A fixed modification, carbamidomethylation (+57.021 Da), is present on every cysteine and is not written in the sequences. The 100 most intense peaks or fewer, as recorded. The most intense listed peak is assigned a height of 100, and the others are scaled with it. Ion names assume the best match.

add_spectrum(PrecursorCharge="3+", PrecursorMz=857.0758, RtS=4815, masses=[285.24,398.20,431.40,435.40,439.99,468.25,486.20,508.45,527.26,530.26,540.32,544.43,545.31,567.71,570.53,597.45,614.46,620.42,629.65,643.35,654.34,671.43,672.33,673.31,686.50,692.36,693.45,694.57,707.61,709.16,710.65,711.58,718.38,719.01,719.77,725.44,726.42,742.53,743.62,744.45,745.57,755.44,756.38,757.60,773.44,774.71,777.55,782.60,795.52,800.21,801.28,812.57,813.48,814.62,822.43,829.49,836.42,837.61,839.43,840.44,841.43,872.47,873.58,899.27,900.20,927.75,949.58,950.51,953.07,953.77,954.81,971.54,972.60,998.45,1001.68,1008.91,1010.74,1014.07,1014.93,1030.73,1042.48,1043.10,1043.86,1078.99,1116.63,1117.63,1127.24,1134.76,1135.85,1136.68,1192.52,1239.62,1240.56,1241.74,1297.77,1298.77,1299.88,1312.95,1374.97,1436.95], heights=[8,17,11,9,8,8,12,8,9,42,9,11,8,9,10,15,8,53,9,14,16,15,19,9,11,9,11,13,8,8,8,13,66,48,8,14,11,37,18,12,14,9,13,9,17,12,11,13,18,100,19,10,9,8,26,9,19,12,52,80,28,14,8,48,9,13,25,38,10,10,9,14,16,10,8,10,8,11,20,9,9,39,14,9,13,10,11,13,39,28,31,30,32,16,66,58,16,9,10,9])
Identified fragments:
  435.40 y7^2+
  468.25 b5-H2O
  486.20 b5
  527.26 y4
  567.71 b11^2+
  620.42 y10^2+
  654.34 b7-H2O
  672.33 b7
  673.31 b7 13C
  709.16 y12-H2O^2+
  718.38 y12^2+
  755.44 y6 or b8-H2O
  773.44 b8
  800.21 y13^2+
  872.47 b9
  873.58 b9 13C
  899.27 y15^2+
  949.58 y16^2+
  971.54 b10
  1014.07 y17^2+
  1042.48 y18^2+
  1135.85 y20^2+
  1192.52 y21^2+
  1239.62 y10
Peptide call: SVLDAGETVVYPVPSWNNNHYAH
How sure: 99%
PTMs: none; Precursor mass error: +0.9 ppm; From protein: Aminotransferase, class I (MXAN_0531, Q1DEX3); Location: 128-150; Organism: Myxococcus xanthus; Cleavage: one end was not made by the enzyme

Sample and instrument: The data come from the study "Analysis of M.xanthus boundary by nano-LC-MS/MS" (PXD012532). Taxonomy: Myxococcus xanthus DK 1622. Conditions of this sample: strain: DK1622; material: colony cells from interaction zone; medium: CTT agar (1.5%); pairing: wild type with wild type (non-boundary); genotype: wild type. Digest: trypsin. Acquisition: CID on LTQ Orbitrap Velos. Fragments were measured at unit resolution, so match them within 0.5 m/z.